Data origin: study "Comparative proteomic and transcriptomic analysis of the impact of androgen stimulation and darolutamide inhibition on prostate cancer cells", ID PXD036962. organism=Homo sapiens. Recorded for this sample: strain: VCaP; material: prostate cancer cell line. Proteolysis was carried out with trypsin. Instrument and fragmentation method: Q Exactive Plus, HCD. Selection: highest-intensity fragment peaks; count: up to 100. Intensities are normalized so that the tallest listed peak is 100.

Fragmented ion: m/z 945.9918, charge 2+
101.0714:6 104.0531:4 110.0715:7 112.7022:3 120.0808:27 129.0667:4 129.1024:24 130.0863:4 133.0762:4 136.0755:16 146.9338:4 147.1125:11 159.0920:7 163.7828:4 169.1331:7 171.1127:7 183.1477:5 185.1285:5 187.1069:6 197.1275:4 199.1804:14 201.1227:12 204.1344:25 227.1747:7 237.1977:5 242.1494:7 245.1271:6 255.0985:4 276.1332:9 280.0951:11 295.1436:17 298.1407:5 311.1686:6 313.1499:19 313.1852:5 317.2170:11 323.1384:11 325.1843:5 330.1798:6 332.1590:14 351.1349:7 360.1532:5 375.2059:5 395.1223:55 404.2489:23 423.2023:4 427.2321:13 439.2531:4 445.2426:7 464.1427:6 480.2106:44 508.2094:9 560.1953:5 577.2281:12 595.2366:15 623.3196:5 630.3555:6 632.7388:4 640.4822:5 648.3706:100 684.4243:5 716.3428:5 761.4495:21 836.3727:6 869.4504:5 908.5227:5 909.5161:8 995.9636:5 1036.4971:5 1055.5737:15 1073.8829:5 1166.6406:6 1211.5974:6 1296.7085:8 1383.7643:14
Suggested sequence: KC[Trioxidation]DISLQFFLPFSLGK
Conf.: less likely
Next best: none found
Measured neutral mass: 1889.969 Da
Peak labels: 648.3706 = y6; 395.1223 = b3; 480.2106 = a4; 120.0808 = imm. F; 204.1344 = y2; 129.1024 = y1-H2O; 404.2489 = y4; 761.4495 = y7; 295.1436 = internal-FF; 595.2366 = b5; 1383.7643 = y12; 332.1590 = internal-PFS; 577.2281 = b5-H2O; 201.1227 = internal-IS; 147.1125 = y1; 280.0951 = b2; 317.2170 = y3; 276.1332 = internal-QF; 508.2094 = b4; 171.1127 = internal-LG; 445.2426 = internal-LPFS; 242.1494 = internal-LQ; 630.3555 = y6-H2O; 245.1271 = internal-PF; 187.1069 = y2-NH3; 836.3727 = b7; 101.0714 = imm. Q; 908.5227 = y8; 130.0863 = y1-NH3; 423.2023 = internal-QFF